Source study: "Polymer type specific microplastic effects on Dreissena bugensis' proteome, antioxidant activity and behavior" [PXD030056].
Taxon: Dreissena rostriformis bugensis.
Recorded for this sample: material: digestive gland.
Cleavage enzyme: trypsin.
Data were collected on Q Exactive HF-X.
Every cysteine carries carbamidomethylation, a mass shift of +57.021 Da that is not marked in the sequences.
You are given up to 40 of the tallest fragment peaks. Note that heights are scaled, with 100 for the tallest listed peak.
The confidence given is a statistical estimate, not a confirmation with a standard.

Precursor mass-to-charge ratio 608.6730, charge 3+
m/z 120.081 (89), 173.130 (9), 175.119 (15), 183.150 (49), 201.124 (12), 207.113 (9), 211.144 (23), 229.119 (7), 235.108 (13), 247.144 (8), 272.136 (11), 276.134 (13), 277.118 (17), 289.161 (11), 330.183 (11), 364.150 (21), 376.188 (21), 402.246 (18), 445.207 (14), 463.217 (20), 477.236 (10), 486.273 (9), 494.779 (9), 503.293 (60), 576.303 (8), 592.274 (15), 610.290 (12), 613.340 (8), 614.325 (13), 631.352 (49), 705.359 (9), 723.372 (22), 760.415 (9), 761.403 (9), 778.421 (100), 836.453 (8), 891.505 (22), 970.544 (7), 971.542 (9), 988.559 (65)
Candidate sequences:
1. ISFEVFLPIFQTINR [very strong, 99%]
Mods: none
Monoisotopic mass: 1822.9982 Da
Error: -0.5 ppm
Bond coverage: 12 of 14
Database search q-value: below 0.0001
Source protein: EF-hand domain-containing protein (DPMN_078217, A0A9D4BQB1)
Residues: 61-75
Neutral mass: 1822.997 Da
Residues the ladder does not order: I1-S2, F3-E4
Peak assignments:
imm(F) 120.081
a2 173.130
y1 175.119
int LP-CO 183.150
b2 201.124
int SF-CO 207.113
int LP 211.144
int EV 229.119
int SF 235.108
int VF 247.144
y2-NH3 272.136
int FQ 276.134
int FE 277.118
y2 289.161
b3-H2O 330.183
int SFE 364.150
int FEV 376.188
y3 402.246
int SFEV 463.217
b4 477.236
int PIFQ 486.273
y8^2+ 494.779
y4 503.293
b5 576.303
y5-H2O 613.340
y5-NH3 614.325
y5 631.352
b6-H2O 705.359
b6 723.372
y6-H2O 760.415
y6 778.421
b7 836.453
y7 891.505
y8-H2O 970.544
y8 988.559